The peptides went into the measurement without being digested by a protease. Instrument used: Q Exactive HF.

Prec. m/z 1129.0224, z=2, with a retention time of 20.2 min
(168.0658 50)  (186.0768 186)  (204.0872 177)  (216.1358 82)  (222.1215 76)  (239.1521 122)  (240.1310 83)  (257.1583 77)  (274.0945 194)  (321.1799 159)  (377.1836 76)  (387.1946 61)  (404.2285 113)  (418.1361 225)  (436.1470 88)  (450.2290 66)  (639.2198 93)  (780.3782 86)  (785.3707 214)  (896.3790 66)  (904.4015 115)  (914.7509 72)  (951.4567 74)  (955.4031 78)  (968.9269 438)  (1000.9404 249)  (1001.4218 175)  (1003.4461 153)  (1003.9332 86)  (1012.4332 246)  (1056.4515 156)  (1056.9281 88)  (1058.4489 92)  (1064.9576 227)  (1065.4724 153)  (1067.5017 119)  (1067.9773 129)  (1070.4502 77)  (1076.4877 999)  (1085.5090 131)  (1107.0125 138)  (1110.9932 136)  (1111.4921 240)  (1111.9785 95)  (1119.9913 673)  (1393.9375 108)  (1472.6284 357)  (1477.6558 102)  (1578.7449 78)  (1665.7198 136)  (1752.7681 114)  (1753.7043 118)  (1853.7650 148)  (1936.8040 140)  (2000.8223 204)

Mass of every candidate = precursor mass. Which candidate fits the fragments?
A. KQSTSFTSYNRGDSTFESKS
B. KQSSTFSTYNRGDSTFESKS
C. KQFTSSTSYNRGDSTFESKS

C
Count the b and y ions that match: 16 for A, 15 for B and 20 for C.

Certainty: 99%
Explained peaks: y3 (321.18), y4 (450.23), y7 (785.37), y13 (1477.66), y14 (1578.74), y15 (1665.72), y16 (1752.77), y17 (1853.77), y18 (2000.82), y18²⁺ (1000.94), y19²⁺ (1064.96), b2 (257.16), b3 (404.23), b7 (780.38), b13 (1472.63), b16²⁺ (904.40), b17 (1936.80), b17²⁺ (968.93), b18²⁺ (1012.43), b19²⁺ (1076.49), y2-H2O (216.14), y19-NH3²⁺ (1056.45), b2-H2O (239.15), b2-NH3 (240.13), b3-NH3 (387.19), b18-H2O²⁺ (1003.45), b18-NH3²⁺ (1003.93), b19-H2O²⁺ (1067.50), b19-NH3²⁺ (1067.98), prec-H2O²⁺ (1119.99), internal QFT (377.18), y19²⁺+i (1065.47)